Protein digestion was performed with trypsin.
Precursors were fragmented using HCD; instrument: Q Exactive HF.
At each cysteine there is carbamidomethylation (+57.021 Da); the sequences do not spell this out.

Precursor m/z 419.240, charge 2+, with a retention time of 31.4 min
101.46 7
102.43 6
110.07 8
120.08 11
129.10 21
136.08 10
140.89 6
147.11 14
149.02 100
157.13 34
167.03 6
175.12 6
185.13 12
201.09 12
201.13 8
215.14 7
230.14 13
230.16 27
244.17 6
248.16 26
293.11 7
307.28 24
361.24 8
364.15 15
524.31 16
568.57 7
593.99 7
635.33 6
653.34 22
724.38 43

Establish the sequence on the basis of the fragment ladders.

A precursor at m/z 419.240 with charge 2+ means a neutral mass of 836.465 Da.

y series | from C-terminus | start H2O + H+ (19.018):
y1 147.11: +128.09 = K
y2 248.16: +101.05 = T
y3 361.24: +113.08 = L/I
y4 524.31: +163.07 = Y
y5 653.34: +129.03 = E
y6 724.38: +71.04 = A
What is left from the last y ion to MH+: 113.09 = L/I

The assignment is LAEYLTK, and calculation gives its mass as 836.464 Da. The steps do not tell L from I, so the letters chosen there are not shown by the ladders.

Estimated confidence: 0.99
Fragment assignments: 129.10: y1-H2O+ | 136.08: imm Y | 147.11: y1+ | 157.13: a2+ | 185.13: b2+ | 248.16: y2+ | 361.24: y3+ | 364.15: AEY internal | 524.31: y4+ | 635.33: y5-H2O+ | 653.34: y5+ | 724.38: y6+